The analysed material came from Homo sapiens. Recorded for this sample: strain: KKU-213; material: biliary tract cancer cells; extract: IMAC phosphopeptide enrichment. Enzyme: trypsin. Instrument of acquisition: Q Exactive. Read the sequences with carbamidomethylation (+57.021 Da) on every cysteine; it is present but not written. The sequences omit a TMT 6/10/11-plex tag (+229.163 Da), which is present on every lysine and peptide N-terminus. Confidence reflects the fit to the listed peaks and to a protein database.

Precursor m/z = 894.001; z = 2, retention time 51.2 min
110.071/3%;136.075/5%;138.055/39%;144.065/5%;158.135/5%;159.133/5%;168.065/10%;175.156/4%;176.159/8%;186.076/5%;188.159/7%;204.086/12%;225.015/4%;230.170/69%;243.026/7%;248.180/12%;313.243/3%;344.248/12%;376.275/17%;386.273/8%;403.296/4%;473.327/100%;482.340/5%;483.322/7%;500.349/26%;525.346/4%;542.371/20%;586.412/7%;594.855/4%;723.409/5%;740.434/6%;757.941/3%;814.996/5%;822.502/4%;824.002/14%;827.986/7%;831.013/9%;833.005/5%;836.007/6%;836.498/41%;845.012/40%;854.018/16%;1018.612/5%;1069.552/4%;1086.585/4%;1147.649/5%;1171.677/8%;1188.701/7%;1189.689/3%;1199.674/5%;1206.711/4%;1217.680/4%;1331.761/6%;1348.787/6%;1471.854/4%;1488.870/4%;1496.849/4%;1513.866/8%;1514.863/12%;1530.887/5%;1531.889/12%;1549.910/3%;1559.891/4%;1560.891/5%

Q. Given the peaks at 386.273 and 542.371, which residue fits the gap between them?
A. Gap 156.098: arginine (R), residue mass 156.101.

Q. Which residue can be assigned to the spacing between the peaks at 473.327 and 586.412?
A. The gap comes to 113.085. The residue that fits is leucine or isoleucine (L/I), residue mass 113.084.

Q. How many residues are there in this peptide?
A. Its length is 10 residues.

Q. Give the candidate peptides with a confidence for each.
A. RRES[Phospho]LSYIPK
Confidence: fairly high

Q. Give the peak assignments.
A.
| m/z | ion |
|---|---|
| 376.275 | y1 +K |
| 473.327 | y2 +P |
| 586.412 | y3 +I |
| 836.498 | y5 +SY |
| 386.273 | b1 +R |
| 542.371 | b2 +R |
| 1018.612 | y7-H3PO4 |
| 1147.649 | y8-H3PO4 |
| 525.346 | b2-NH3 |
| 740.434 | b4-H3PO4 |
| 845.012 | p-H3PO4^2 |
| 136.075 | immonium Y |
| 230.170 | intact tag |